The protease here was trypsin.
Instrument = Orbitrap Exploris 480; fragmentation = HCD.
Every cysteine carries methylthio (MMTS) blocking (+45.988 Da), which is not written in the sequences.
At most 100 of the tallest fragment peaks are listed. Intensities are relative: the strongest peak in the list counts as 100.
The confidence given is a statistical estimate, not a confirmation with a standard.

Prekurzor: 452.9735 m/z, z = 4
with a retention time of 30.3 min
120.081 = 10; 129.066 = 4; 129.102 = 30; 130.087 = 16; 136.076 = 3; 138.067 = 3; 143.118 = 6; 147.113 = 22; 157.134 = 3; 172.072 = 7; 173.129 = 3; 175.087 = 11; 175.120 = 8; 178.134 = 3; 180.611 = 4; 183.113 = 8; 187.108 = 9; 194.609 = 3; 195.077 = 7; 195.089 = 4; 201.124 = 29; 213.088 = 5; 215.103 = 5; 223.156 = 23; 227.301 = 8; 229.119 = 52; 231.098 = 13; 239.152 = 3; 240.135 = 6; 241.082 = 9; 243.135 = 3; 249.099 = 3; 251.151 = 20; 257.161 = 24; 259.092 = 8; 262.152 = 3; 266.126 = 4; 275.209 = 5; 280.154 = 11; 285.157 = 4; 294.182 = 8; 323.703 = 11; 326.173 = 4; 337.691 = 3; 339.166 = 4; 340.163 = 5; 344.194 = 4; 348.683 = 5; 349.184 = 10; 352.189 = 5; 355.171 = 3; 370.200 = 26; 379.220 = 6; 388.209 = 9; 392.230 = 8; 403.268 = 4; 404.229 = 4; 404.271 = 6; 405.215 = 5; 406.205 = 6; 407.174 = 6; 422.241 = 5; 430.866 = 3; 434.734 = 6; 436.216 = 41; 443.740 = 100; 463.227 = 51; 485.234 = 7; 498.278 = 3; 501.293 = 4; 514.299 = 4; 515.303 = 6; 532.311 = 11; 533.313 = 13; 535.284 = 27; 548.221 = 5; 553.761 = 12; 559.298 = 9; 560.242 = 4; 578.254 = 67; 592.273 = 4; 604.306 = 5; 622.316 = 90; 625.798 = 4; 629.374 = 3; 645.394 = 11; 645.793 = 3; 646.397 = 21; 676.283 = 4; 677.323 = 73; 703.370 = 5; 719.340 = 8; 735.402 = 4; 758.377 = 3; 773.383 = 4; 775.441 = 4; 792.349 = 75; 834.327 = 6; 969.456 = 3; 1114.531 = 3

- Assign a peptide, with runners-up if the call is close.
  HIHIW[Oxidation]HGSEHHQFK, probability 90%

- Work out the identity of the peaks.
  120.081 = immonium F, 129.102 = y1-H2O, 130.087 = y1-NH3, 147.113 = y1, 194.609 = b3²⁺, 223.156 = a2, 251.151 = b2, 280.154 = y4²⁺, 294.182 = y2, 348.683 = y5²⁺, 352.189 = b5²⁺, 370.200 = b3-H2O, 388.209 = b3, 404.229 = y3-H2O, 405.215 = y3-NH3, 422.241 = y3, 485.234 = y8²⁺, 501.293 = b4, 553.761 = y9²⁺, 559.298 = y4, 625.798 = b10²⁺, 645.793 = y10-H2O²⁺, 703.370 = b5, 969.456 = y8

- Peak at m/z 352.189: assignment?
  m/z 352.189 corresponds to b5²⁺, i.e. the first 5 residues (HIHIW), charge 2+.

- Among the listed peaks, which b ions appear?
  b2, b3, b4, b5 and b10.